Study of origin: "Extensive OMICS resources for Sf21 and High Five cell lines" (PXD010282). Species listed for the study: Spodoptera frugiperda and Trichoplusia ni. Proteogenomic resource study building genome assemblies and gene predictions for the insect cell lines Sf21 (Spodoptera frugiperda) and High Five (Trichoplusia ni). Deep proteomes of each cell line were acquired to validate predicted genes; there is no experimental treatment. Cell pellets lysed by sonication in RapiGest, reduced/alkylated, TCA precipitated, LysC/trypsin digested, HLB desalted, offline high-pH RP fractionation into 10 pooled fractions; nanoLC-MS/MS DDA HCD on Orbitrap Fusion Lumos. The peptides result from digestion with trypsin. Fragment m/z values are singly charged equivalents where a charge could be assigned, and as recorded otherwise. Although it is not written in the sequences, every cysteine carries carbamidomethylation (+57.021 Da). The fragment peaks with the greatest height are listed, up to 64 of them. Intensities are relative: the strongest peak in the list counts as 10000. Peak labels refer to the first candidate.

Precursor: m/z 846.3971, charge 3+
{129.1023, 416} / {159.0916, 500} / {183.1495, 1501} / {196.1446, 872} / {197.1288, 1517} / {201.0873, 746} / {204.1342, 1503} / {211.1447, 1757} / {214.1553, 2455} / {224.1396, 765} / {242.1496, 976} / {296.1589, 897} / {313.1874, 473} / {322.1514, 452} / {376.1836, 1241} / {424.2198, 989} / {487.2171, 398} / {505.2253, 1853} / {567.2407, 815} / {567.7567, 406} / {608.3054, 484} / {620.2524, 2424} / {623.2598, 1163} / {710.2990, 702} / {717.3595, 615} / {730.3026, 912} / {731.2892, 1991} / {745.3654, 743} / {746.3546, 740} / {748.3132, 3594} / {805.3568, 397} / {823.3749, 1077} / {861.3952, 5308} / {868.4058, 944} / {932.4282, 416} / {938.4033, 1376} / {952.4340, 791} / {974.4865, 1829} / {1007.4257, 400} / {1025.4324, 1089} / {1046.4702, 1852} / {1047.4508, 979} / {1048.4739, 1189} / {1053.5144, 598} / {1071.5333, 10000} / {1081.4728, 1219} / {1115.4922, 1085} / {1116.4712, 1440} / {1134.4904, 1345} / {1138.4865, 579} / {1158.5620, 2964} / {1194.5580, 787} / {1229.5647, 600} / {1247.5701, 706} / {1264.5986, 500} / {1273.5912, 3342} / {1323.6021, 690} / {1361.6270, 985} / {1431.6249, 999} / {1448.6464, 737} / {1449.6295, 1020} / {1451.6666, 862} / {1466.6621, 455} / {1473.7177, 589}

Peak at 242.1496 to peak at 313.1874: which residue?
For a gap of 71.0378, the match is alanine (A), with residue mass 71.0371.

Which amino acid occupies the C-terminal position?
It is lysine (K).

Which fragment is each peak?
204.1342 is y2 | 376.1836 is y4 | 505.2253 is y5 | 620.2524 is y6 | 748.3132 is y7 | 861.3952 is y8 | 974.4865 is y9 | 1071.5333 is y10 | 1158.5620 is y11 | 1273.5912 is y12 | 1473.7177 is y14 | 1048.4739 is y19(2+) | 242.1496 is b2 | 313.1874 is b3 | 1264.5986 is b11 | 1466.6621 is b13 | 129.1023 is y1-H2O | 487.2171 is y5-H2O | 730.3026 is y7-H2O | 731.2892 is y7-NH3 | 1053.5144 is y10-H2O | 224.1396 is b2-H2O | 296.1589 is b3-NH3 | 424.2198 is b4-H2O | 608.3054 is b6-H2O | 745.3654 is b7-H2O | 746.3546 is b7-NH3 | 932.4282 is b8-NH3 | 1046.4702 is b9-H2O | 1047.4508 is b9-NH3 | 1134.4904 is b10-NH3 | 1247.5701 is b11-NH3 | 1361.6270 is b12-H2O | 1448.6464 is b13-H2O | 1449.6295 is b13-NH3 | 214.1553 is a2 | 183.1495 is int PL-CO | 201.0873 is int AE | 211.1447 is int PL | 322.1514 is int PSH | 623.2598 is int PSHWD | 159.0916 is imm(W)

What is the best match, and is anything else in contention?
1. QLAEPSHWDSLN(deam)SPLIQDEGDGK | 99%

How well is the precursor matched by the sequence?
Calc. m/z 846.3979, error -0.9 ppm.